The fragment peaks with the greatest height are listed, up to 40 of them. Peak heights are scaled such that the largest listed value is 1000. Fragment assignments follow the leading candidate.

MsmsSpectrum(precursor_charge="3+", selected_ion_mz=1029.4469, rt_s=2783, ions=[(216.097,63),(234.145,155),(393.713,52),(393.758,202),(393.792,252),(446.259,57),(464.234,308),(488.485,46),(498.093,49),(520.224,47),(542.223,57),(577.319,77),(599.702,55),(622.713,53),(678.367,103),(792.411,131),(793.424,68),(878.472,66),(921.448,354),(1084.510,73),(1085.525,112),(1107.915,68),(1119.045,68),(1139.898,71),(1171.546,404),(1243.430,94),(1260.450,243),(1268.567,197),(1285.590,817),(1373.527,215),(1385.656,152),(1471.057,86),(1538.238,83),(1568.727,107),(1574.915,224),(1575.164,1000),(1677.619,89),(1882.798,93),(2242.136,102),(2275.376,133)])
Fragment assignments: internal QS 216.097, y2 234.145, y4 464.234, b5 542.223, y5 577.319, y6 678.367, y7 792.411, y8 921.448, y9 1084.510, y10 1171.546, b11-17 1243.430, b11 1260.450, y11-17 1268.567, y11 1285.590, b12 1373.527
Possible sequences:
* TTHSDTC(cam)NNNDLQSNVNSYENTLTESK - 0.90
Modified residues: carbamidomethylation on C7 | Elemental formula: C122H192N38O54S | Theoretical neutral mass: 3085.3167 Da | Backbone bonds with an ion: 12 of 26 | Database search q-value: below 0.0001 | Measured neutral mass: 3085.319 Da | Residues the ladder does not order: T1-D5, T6-D11, Q13-V16, T24-E25, S26-K27

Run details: Biological source: Schistosoma mansoni. Experimental condition: material: esophageal fragment of adult worm; time: adult, 45 days after mouse infection. The proteins were cleaved with trypsin. Acquired on Q Exactive HF.